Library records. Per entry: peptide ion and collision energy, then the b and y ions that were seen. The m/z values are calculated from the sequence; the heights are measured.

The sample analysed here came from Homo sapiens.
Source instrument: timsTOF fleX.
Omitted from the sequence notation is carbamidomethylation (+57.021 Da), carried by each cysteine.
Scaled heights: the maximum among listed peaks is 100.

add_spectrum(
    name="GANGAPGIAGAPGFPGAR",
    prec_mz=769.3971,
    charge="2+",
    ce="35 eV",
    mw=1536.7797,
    MZ=np.array([829.432, 837.421, 900.469, 1013.553, 1070.574, 1138.564, 1167.627, 1295.686]),
    intensity=np.array([33, 32, 63, 15, 16, 31, 100, 40]),
    assignment=["y9", "b11", "y10", "y11", "y12", "b14", "y13", "y15"]
)

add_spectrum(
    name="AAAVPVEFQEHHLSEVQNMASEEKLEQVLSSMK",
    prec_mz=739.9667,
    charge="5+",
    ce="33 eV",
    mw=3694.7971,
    MZ=np.array([789.906, 912.448, 921.471, 936.966, 976.477, 993.987, 1042.520, 1090.532, 1259.120]),
    intensity=np.array([13, 75, 42, 89, 55, 100, 30, 73, 70]),
    assignment=["y14++", "y16++", "y8", "b17++", "y17++", "b18++", "b10", "y19++", "y22++"]
)

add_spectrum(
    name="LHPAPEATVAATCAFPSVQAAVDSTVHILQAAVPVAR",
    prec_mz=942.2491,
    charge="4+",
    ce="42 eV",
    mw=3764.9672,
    MZ=np.array([769.377, 817.903, 873.997, 909.515, 910.954, 916.489, 924.562, 973.545, 974.983, 987.526, 1010.501, 1023.079, 1037.647, 1058.563, 1066.595, 1115.121, 1159.611, 1174.705, 1461.854, 1525.808]),
    intensity=np.array([18, 34, 16, 26, 10, 5, 21, 21, 18, 16, 21, 16, 11, 26, 34, 100, 29, 13, 6, 24]),
    assignment=["b15++", "b16++", "y17++", "y18++", "b18++", "b9", "y9", "y19++", "b19++", "b10", "b20++", "y20++", "y10", "b11", "y21++", "y22++", "b12", "y11", "y14", "y30++"]
)

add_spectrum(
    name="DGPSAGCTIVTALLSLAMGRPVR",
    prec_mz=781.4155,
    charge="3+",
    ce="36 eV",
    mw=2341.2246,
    MZ=np.array([746.277, 849.508, 929.524, 958.034, 958.430, 993.553, 1037.069]),
    intensity=np.array([15, 33, 24, 100, 32, 66, 20]),
    assignment=["b8", "y16++", "y17++", "y18++", "b10", "y19++", "y20++"]
)

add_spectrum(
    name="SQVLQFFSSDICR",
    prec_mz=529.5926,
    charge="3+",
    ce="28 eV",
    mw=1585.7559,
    MZ=np.array([850.446, 884.393, 937.478, 1031.462, 1159.520]),
    intensity=np.array([39, 100, 33, 37, 38]),
    assignment=["b7", "y7", "b8", "y8", "y9"]
)

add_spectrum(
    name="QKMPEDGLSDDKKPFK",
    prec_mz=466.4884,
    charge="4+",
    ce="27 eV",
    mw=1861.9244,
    MZ=np.array([608.761, 729.324, 738.372, 762.451, 786.345, 877.478, 964.510]),
    intensity=np.array([100, 54, 45, 16, 45, 31, 13]),
    assignment=["b11++", "b6", "y13++", "y6", "b7", "y7", "y8"]
)

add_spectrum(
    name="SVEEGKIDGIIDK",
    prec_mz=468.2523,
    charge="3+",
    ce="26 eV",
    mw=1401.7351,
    MZ=np.array([858.420, 901.535, 958.557, 1028.526, 1087.599]),
    intensity=np.array([98, 56, 48, 100, 94]),
    assignment=["b8", "y8", "y9", "b10", "y10"]
)

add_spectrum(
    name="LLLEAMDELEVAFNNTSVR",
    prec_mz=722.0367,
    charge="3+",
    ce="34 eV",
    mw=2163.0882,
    MZ=np.array([671.380, 837.421, 848.404, 908.458, 912.925, 915.449, 969.467, 1007.527, 1028.533, 1136.569, 1157.576]),
    intensity=np.array([18, 21, 29, 91, 40, 19, 24, 100, 47, 43, 41]),
    assignment=["b6", "y7", "y15++", "y8", "y16++", "b8", "y17++", "y9", "b9", "y10", "b10"]
)

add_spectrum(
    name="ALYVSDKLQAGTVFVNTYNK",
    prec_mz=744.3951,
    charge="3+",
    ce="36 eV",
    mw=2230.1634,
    MZ=np.array([573.811, 849.446, 885.446, 890.498, 892.963, 904.483, 942.497, 984.515, 1018.557, 1024.028, 1080.570, 1085.563, 1089.594, 1142.584, 1146.615, 1247.663]),
    intensity=np.array([18, 60, 53, 41, 64, 15, 100, 50, 58, 94, 13, 68, 36, 59, 55, 44]),
    assignment=["b11++", "y15++", "y7", "b8", "y16++", "b17++", "y17++", "y8", "b9", "y18++", "y19++", "y9", "b10", "y10", "b11", "b12"]
)

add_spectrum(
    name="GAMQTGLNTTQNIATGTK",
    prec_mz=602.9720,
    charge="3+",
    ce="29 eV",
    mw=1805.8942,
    MZ=np.array([773.361, 832.452, 933.500, 975.456, 1034.548]),
    intensity=np.array([81, 48, 12, 52, 100]),
    assignment=["b8", "y8", "y9", "b10", "y10"]
)

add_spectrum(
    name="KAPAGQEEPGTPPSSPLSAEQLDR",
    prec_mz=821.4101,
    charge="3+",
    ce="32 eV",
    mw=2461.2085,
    MZ=np.array([811.394, 818.400, 965.469, 966.471, 1028.537, 1048.000, 1066.516]),
    intensity=np.array([14, 74, 100, 81, 55, 68, 45]),
    assignment=["b8", "y7", "b10", "b20++", "y9", "y20++", "b11"]
)

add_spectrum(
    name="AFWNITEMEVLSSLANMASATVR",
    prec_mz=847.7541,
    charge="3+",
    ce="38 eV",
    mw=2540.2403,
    MZ=np.array([604.309, 733.367, 735.382, 840.426, 849.425, 862.409, 904.948, 920.462, 955.471, 993.450, 1012.014, 1033.546, 1120.578, 1122.492, 1207.610, 1221.561, 1320.694]),
    intensity=np.array([13, 29, 14, 29, 24, 49, 66, 72, 25, 11, 12, 46, 72, 62, 24, 100, 28]),
    assignment=["y12++", "b6", "y7", "y16++", "y8", "b7", "y17++", "y9", "y18++", "b8", "y19++", "y10", "y11", "b9", "y12", "b10", "y13"]
)

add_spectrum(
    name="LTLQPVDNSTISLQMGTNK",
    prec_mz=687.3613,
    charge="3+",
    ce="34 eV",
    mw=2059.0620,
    MZ=np.array([678.324, 754.375, 791.408, 878.440, 881.473, 923.472, 968.505, 991.524, 1069.552, 1092.572, 1179.604, 1269.668]),
    intensity=np.array([100, 85, 11, 48, 91, 27, 41, 70, 40, 14, 36, 11]),
    assignment=["y6", "y14++", "y7", "y8", "b8", "y17++", "b9", "y9", "b10", "y10", "y11", "b12"]
)

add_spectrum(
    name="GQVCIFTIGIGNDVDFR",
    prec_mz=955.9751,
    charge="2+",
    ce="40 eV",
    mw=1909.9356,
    MZ=np.array([822.374, 919.471, 935.458, 976.492, 992.480, 1089.576, 1105.564]),
    intensity=np.array([18, 7, 11, 27, 100, 32, 24]),
    assignment=["y7", "b8", "y8", "b9", "y9", "b10", "y10"]
)